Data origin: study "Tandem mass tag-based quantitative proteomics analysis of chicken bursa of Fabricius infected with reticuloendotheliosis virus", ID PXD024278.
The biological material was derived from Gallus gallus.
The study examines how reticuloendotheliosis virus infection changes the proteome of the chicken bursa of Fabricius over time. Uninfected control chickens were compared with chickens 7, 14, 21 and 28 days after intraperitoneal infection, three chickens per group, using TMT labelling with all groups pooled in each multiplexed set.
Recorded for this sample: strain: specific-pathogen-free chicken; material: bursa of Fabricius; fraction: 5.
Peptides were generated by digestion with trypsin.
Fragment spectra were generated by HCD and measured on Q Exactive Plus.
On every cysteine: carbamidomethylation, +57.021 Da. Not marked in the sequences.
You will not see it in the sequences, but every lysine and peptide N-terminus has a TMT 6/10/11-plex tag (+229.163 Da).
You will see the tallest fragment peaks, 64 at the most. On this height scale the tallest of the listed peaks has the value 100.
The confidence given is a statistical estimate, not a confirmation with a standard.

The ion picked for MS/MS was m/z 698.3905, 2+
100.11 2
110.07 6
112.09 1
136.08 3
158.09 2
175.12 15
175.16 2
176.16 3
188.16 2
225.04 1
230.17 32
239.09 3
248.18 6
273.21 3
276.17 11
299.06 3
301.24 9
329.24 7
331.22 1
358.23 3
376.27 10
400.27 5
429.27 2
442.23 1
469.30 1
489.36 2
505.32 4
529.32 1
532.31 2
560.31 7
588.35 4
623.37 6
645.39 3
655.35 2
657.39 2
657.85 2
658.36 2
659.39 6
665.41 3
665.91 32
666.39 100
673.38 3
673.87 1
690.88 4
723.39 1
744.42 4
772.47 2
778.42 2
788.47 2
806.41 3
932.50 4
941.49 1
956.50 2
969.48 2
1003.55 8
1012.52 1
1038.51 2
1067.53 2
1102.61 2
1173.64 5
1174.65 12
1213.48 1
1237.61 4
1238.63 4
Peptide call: VACIAM[+15.9949]EK (prob. 90%)
Modified residues: oxidation on M6; Elemental formula: C54[13C]8H108N12[15N]2O17S2; Calculated monoisotopic mass: 1394.7667 Da; Intensity explained: 54%; Backbone bonds with an ion: 7 of 7; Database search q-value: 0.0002; Taxon: Gallus gallus; Precursor neutral mass: 1394.766 Da; Order not shown by the fragments: none
Peaks accounted for:
666.39: prec-CH4SO^2
230.17: cleaved tag
376.27: y1
301.24: a1
329.24: b1
560.31: b3
659.39: y4-CH4SO
400.27: b2
744.42: b5
505.32: y2
932.50: y6-CH4SO
588.35: y3-CH4SO
645.39: a4
673.38: b4
532.31: a3
956.50: b7-CH4SO
1067.53: y7
772.47: y5-CH4SO
723.39: y4